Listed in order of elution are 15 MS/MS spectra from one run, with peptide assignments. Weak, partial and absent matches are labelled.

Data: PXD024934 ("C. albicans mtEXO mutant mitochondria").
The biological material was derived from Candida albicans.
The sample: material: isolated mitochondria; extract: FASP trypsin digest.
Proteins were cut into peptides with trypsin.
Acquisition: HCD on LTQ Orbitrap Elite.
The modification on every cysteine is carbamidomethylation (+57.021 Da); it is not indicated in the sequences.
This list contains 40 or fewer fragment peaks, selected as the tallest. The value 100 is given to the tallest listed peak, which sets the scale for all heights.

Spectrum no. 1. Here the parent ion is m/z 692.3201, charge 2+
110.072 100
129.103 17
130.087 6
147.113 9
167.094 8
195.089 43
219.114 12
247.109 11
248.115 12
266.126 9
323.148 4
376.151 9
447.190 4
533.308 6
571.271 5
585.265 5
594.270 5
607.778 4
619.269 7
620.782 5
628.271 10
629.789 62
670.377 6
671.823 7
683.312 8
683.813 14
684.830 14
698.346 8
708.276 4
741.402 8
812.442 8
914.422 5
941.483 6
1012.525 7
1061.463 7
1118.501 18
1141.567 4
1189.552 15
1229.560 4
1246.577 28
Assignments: imm(H) at 110.072, b2 at 195.089, y12 at 1246.577, y1-H2O at 129.103, y11 at 1189.552, precursor-NH3^2 at 683.813, b3-H2O at 248.115, b3 at 266.126, y1 at 147.113, a2 at 167.094, precursor-H2O^2 at 683.312, b12^2 at 619.269, y1-NH3 at 130.087, y8 at 914.422, b6 at 571.271, b7 at 708.276, b4 at 323.148, y12-NH3 at 1229.560
Candidate: HGAGFTDQVSSQK plus a sodium ion in place of a proton (+21.982 Da), site not determined
Probability: 90%
From protein: Eisosome protein 1 (EIS1, A0A1D8PJ10); Observed mass: 1382.626 Da

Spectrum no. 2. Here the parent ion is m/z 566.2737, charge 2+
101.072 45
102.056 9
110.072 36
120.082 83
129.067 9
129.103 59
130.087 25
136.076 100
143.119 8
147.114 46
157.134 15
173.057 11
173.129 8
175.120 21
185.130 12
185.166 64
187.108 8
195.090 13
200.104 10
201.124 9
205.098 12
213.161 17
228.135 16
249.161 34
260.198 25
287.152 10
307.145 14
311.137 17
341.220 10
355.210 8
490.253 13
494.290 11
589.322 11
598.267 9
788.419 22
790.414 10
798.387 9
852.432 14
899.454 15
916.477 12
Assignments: imm(Y) at 136.076, imm(F) at 120.082, y1-H2O at 129.103, y1 at 147.114, imm(Q) at 101.072, y1-NH3 at 130.087, y2 at 307.145, b2 at 205.098, y4 at 598.267, y6 at 798.387
Candidate: FGQSLYQCK with an M+1 precursor
Probability: 99%
Formula: C50H75N13O15S; Matched intensity: 46%; Backbone bonds with an ion: 5 of 8; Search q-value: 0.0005; From protein: Nucleolar GTP-binding protein 1 (NOG1, A0A1D8PKD3); Observed mass: 1130.533 Da (M+1 peak)

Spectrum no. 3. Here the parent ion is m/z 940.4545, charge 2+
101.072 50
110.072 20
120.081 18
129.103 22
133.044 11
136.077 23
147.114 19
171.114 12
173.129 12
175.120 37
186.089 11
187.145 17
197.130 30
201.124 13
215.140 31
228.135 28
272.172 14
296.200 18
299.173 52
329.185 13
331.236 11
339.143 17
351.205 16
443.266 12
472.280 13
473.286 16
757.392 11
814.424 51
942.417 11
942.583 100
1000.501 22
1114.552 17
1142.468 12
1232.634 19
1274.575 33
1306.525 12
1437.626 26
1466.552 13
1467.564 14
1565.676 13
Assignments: y8 at 814.424, imm(Q) at 101.072, y1 at 175.120, y11 at 1274.575, b2 at 215.140, b2-H2O at 197.130, y12 at 1437.626, imm(Y) at 136.077, y9 at 1000.501, imm(H) at 110.072, b3-H2O at 296.200, y10 at 1114.552, a2 at 187.145, y13 at 1565.676, int TVQ at 329.185, imm(C(cam)) at 133.044, y7 at 757.392
Candidate: ITVQYCNWGGSSTHLR with an M+1 precursor
Probability: 99%
Formula: C81H123N25O25S; Matched intensity: 48%; Backbone bonds with an ion: 9 of 15; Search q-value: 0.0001; From protein: Large ribosomal subunit protein mL43 (MRPL51, Q5A3J1); Observed mass: 1878.894 Da (M+1 peak)

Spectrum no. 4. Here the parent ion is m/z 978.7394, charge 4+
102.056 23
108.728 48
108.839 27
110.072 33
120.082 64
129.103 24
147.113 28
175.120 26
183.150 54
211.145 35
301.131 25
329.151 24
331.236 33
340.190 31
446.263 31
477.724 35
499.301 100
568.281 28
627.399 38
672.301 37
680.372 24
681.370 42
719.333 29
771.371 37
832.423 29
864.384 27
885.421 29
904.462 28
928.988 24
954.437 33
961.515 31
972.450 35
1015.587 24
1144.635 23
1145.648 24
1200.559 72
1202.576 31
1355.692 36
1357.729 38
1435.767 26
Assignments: y4 at 499.301, b10 at 1200.559, int PI-CO at 183.150, y5 at 627.399, y12 at 1357.729, b5 at 672.301, b6 at 771.371, y23^2 at 1355.692, b8 at 972.450, b8-H2O^2 at 477.724, int PI at 211.145, imm(H) at 110.072, b8-H2O at 954.437, int EPI at 340.190, b7 at 885.421, y1 at 175.120, b2 at 301.131, y16^2 at 928.988, y9 at 1015.587, y10 isotope at 1145.648, imm(E) at 102.056, y10 at 1144.635
Candidate: HYIEEVNSVEPIEEEQQQEEINVESSTIKPINR with an M+2 precursor
Probability: 90%
Formula: C167H265N45O63; Matched intensity: 59%; Backbone bonds with an ion: 13 of 32; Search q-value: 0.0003; From protein: Scaffold protein Nfu/NifU N-terminal domain-containing protein (CAALFM_CR07670WA, Q59N44); Observed mass: 3910.928 Da (M+2 peak)

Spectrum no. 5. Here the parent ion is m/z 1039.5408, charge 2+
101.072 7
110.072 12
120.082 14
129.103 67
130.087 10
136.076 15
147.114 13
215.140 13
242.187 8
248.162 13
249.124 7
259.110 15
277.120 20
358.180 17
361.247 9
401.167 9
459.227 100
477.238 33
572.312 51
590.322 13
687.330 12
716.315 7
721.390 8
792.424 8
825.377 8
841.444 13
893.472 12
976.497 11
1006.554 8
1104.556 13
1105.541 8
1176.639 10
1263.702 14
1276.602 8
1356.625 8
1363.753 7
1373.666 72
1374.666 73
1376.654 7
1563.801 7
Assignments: y1-H2O at 129.103, y12 at 1263.702, y2 at 248.162, y1 at 147.114, y8 at 893.472, y1-NH3 at 130.087, y3 at 361.247, y7 at 792.424, y6 at 721.390, b2 at 242.187, y9 at 1006.554, b6 at 716.315
Candidate: LKDEN[+0.9840]DVSGLITASCLLTK
Probability: 85%
Formula: C88H152N22O33S; Matched intensity: 23%; Backbone bonds with an ion: 10 of 18; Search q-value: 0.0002; From protein: NADH-cytochrome b5 reductase 2 (MCR1, Q59M70); Observed mass: 2077.067 Da

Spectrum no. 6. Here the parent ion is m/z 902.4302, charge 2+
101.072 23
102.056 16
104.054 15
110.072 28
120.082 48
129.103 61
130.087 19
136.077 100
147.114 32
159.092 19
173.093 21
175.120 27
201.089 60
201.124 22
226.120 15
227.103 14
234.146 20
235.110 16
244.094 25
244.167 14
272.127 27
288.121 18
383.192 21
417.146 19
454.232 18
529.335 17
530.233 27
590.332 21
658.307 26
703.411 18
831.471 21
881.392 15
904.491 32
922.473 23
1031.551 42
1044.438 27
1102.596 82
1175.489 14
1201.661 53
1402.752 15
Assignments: imm(Y) at 136.077, a2 at 129.103, imm(F) at 120.082, y1 at 147.114, imm(Q) at 101.072, y7 at 922.473, y2 at 234.146, imm(W) at 159.092, y1-NH3 at 130.087, imm(E) at 102.056, b8 at 881.392
Candidate: GVYNGQDFPEWYLSK with an M+1 precursor
Probability: 35%
Observed mass: 1802.846 Da (M+1 peak)

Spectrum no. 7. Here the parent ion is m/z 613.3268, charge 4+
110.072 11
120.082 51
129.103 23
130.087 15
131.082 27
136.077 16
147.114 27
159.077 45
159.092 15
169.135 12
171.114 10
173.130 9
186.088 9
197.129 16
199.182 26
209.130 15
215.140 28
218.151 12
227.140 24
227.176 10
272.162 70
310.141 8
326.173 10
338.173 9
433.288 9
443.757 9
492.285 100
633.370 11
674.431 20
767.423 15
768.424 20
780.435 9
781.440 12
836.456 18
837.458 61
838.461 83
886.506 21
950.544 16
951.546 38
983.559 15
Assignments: none made
Candidate: none found
Observed mass: 2449.278 Da

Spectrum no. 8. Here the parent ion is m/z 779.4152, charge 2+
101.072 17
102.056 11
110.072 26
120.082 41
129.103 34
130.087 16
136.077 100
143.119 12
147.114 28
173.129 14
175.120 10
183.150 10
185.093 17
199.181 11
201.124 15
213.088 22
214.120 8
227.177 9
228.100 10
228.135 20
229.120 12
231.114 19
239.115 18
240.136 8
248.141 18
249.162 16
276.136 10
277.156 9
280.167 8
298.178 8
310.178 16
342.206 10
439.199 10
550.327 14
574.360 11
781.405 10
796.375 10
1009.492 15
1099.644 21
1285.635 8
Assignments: y1-H2O at 129.103, y1 at 147.114, y11 at 1099.644, y1-NH3 at 130.087, y11^2 at 550.327, y6 at 574.360, b3-H2O at 228.100
Candidate: GSTPDPSDLLGGLSLK with an M+1 precursor
Probability: 60%
Observed mass: 1556.816 Da (M+1 peak)

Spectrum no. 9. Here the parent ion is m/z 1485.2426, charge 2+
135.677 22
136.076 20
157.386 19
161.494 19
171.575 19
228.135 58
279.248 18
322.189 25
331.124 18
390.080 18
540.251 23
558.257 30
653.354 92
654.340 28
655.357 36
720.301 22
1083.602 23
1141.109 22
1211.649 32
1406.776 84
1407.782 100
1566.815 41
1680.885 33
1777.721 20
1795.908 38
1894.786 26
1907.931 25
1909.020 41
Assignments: y13 isotope at 1407.782, y5 at 653.354, y13 at 1406.776, b2 at 228.135, y14 at 1566.815, b5 at 558.257, y2 at 322.189, b5-H2O at 540.251, imm(Y) at 136.076, int NSE at 331.124
Candidate: NINSEMSGN[+0.9840]IIDLCPVGALTSKPYAFR with an M+1 precursor
Probability: 35%
Competing matches: NINSEMSGNIIDLCPVGALTSKPYAFR with an M+2 precursor - 25%
Either deamidation, or the instrument picked a heavier isotope.
Observed mass: 2968.471 Da (M+1 peak)

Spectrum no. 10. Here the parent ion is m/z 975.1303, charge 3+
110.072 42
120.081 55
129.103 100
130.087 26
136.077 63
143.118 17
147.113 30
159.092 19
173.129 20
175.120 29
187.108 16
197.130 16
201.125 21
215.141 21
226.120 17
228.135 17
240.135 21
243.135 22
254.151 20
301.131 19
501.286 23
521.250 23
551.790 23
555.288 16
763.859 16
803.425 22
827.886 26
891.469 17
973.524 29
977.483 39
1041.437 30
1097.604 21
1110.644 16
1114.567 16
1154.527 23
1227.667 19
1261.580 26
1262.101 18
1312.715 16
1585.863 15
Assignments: y1-H2O at 129.103, imm(Y) at 136.077, imm(F) at 120.081, imm(H) at 110.072, y1 at 147.113, y8 at 1041.437, b9 at 973.524, b14^2 at 827.886, y1-NH3 at 130.087, b10^2 at 551.790, y9 at 1154.527, b7 at 803.425
Candidate: KYIFGGHVAEYMEELLDDDEEKYK with an M+2 precursor
Probability: 90%
Formula: C132H193N29O44S; Matched intensity: 46%; Backbone bonds with an ion: 7 of 23; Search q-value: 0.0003; From protein: Large ribosomal subunit protein uL18 (RPL5, Q5AGZ7); Observed mass: 2922.369 Da (M+2 peak)

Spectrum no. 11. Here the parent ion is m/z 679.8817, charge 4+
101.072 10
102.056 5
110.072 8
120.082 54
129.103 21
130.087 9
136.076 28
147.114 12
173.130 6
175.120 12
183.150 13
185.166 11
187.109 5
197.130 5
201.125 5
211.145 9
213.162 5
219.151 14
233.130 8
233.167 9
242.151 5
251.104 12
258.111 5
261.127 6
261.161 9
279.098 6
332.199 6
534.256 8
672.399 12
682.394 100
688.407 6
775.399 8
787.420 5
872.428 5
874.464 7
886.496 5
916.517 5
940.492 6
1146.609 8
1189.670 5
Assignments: none made
Candidate: no reliable match
Observed mass: 2715.498 Da

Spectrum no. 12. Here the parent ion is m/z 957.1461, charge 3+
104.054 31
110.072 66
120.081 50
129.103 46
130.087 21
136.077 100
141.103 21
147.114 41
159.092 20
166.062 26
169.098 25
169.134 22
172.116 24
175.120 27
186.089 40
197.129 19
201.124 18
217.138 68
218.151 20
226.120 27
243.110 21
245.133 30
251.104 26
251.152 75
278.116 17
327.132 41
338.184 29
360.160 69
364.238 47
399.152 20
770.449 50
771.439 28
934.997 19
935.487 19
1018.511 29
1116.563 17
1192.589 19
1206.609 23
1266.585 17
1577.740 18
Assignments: imm(Y) at 136.077, b3 at 360.160, a2 at 217.138, imm(H) at 110.072, y7 at 770.449, imm(F) at 120.081, y1-H2O at 129.103, y1 at 147.114, int DPN at 327.132, imm(M) at 104.054, b2 at 245.133, int PV-CO at 169.134, y1-NH3 at 130.087, y2 at 218.151, int PV at 197.129, y2-NH3 at 201.124, int YN at 278.116
Candidate: MLDYNPVPFDHTYILYDPNDIIAK with an M+2 precursor
Probability: 45%
Competing matches: MLDYNPVPFDHTYILYDPN[+0.9840]DIIAK with an M+1 precursor - 15%
Either deamidation, or the instrument picked a heavier isotope.
Observed mass: 2868.416 Da (M+2 peak)

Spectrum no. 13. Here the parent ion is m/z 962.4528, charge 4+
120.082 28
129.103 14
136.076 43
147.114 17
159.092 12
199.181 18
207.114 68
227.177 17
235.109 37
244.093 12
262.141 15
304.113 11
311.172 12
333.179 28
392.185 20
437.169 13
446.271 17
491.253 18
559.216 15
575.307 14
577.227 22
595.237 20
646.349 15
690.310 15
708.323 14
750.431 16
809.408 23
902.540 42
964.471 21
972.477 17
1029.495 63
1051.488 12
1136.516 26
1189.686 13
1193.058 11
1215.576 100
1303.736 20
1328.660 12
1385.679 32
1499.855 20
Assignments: imm(Y) at 136.076, y20^2 at 1136.516, y16^2 at 964.471, b3 at 392.185, b4 at 491.253, y1 at 147.114, y1-H2O at 129.103, imm(W) at 159.092, y21^2 at 1193.058
Candidate: LDYVIDADSPDGVVLGDGDGTVSLLTHTMCHEWQK with an M+3 precursor
Probability: 60%
Observed mass: 3845.782 Da (M+3 peak)

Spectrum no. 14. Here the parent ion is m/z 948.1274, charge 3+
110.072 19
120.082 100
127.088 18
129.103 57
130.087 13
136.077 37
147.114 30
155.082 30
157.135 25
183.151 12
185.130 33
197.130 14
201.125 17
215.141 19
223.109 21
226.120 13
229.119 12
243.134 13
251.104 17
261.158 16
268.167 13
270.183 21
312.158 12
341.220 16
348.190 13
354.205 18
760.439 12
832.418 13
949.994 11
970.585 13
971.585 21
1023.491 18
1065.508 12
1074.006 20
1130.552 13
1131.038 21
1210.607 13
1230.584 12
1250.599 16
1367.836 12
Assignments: imm(F) at 120.082, y1-H2O at 129.103, imm(Y) at 136.077, b2 at 185.130, y1 at 147.114, a2 at 157.135, int SY-CO at 223.109, y19^2 at 1074.006, int EI-CO at 215.141, imm(H) at 110.072, int LS at 201.125, int SY at 251.104, y2 at 261.158, y1-NH3 at 130.087, y3 at 348.190, y20^2 at 1130.552, int EI at 243.134, y8 at 832.418, y19-NH3^2 at 1065.508
Candidate: LAFSYLSEISHEFFNSHGNEALSNK with an M+1 precursor
Probability: 90%
Formula: C128H185N33O41; Matched intensity: 60%; Backbone bonds with an ion: 7 of 24; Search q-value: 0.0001; From protein: Protein transport protein SEC22 (SEC22, A0A1D8PSL3); Observed mass: 2841.360 Da (M+1 peak)

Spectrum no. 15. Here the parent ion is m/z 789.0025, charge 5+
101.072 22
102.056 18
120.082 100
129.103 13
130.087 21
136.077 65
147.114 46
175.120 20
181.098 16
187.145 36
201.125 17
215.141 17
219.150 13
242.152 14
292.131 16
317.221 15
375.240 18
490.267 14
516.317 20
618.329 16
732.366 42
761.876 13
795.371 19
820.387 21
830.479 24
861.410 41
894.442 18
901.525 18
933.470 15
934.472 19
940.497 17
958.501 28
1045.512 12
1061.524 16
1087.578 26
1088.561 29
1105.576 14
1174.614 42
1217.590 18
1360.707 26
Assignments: imm(F) at 120.082, imm(Y) at 136.077, y6 at 732.366, y7 at 861.410, int TL-CO at 187.145, y9 at 1088.561, b9 at 958.501, b10-H2O at 1087.578, imm(Q) at 101.072, y1 at 175.120, y10 at 1217.590, imm(E) at 102.056, y3 at 375.240, int LS at 201.125, int TL at 215.141, b9-H2O at 940.497, y5 at 618.329, b10 at 1105.576, y4 at 490.267, b14-H2O^2 at 761.876
Candidate: VLSHLYSSAFQGYSLALPTLGTTESVENLENQDSLR with an M+1 precursor
Probability: 90%
Formula: C173H271N45O60; Matched intensity: 58%; Backbone bonds with an ion: 10 of 35; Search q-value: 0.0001; From protein: Cytochrome b-c1 complex reductase subunit, mitochondrial (COR1, A0A1D8PP59); Observed mass: 3939.976 Da (M+1 peak)